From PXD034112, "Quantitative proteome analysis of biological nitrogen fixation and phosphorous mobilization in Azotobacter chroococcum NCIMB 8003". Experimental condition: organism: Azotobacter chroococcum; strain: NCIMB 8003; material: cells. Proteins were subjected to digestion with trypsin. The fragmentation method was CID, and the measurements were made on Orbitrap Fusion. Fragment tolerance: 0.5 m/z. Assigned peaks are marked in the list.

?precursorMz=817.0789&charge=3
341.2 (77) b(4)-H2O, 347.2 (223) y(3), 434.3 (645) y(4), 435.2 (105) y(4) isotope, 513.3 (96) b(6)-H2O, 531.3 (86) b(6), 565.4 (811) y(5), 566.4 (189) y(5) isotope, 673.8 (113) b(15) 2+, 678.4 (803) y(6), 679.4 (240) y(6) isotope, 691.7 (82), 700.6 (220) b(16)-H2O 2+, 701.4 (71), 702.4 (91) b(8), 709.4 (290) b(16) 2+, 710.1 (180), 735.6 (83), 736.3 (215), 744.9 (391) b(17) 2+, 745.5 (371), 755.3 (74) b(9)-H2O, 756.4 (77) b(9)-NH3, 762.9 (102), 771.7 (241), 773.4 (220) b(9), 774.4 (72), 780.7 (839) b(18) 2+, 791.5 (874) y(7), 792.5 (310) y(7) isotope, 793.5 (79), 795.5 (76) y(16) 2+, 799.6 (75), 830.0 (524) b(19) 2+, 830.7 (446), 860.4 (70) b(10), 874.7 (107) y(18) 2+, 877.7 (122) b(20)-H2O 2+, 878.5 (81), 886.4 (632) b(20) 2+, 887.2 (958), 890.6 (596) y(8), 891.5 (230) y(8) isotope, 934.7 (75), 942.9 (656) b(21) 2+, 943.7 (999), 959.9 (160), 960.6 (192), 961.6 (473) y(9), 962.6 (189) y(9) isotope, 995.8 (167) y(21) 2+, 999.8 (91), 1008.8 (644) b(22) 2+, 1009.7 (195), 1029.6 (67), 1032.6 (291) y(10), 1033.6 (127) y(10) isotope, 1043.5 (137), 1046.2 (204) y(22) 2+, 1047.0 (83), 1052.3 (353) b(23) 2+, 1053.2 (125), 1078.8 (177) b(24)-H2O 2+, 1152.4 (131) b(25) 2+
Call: DGSVTAGNASSLNDGAAAVLLMSAEK
Probability: 50%
Other possibilities: DGSVTAGNASSINDGAAAVLLMSAEK (confidence 50%)
The sequence fits with Ile and with Leu.